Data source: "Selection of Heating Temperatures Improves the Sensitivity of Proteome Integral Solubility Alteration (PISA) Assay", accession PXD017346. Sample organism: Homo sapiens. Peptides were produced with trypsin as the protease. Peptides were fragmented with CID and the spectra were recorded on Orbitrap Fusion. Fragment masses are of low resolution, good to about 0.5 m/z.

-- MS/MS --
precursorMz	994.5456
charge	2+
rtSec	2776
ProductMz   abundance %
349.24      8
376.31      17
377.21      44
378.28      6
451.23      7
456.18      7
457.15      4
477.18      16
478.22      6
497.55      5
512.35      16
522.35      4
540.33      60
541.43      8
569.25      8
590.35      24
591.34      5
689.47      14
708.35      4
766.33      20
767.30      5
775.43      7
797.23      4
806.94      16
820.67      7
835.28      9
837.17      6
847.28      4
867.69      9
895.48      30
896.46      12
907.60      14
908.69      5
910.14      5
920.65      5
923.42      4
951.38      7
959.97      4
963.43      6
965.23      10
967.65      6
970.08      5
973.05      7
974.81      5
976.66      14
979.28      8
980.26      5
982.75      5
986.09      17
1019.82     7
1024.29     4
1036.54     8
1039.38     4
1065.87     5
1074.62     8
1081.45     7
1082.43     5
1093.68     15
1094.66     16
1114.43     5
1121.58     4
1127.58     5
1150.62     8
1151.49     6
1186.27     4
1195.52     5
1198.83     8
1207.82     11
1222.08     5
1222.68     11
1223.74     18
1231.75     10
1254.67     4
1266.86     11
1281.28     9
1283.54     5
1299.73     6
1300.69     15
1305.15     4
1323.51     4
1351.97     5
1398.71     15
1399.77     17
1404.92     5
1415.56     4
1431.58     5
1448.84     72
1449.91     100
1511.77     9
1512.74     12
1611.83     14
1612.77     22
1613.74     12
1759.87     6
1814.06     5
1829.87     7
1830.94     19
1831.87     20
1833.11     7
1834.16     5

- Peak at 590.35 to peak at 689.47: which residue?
  Between the peaks lies a gap of 99.12, matching valine (V), for which the residue mass is 99.07.

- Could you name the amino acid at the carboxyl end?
  Lysine, i.e. K.

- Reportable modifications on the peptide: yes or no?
  Yes, this peptide has a TMT 6/10/11-plex tag on the N-terminus and a TMT 6/10/11-plex tag on K13.

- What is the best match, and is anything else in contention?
  #1 (+229.16)-FYPEEVSSMVLTK(+229.16) [99%]

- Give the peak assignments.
  y1 376.31
y3 590.35
y4 689.47
y5 820.67
y6 907.60
y8 1093.68
y9 1222.68
y11 1448.84
y12 1611.83
b1 377.21
b2 540.33
b4 766.33
b5 895.48
b7 1081.45
b9 1299.73
b10 1398.71
b11 1511.77
b12 1612.77
b2-H2O 522.35
b8-H2O 1150.62
a1 349.24
a2 512.35
b1 isotope 378.28
b2 isotope 541.43
y3 isotope 591.34
b4 isotope 767.30
b5 isotope 896.46
y6 isotope 908.69
b7 isotope 1082.43
b8-H2O isotope 1151.49
b12 isotope 1613.74

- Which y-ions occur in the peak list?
  y1, y3, y4, y5, y6, y8, y9, y11 and y12.

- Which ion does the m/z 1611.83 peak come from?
  The peak at m/z 1611.83 is the ion y12, which here means the last 12 residues (YPEEVSSMVLTK), charge 1+.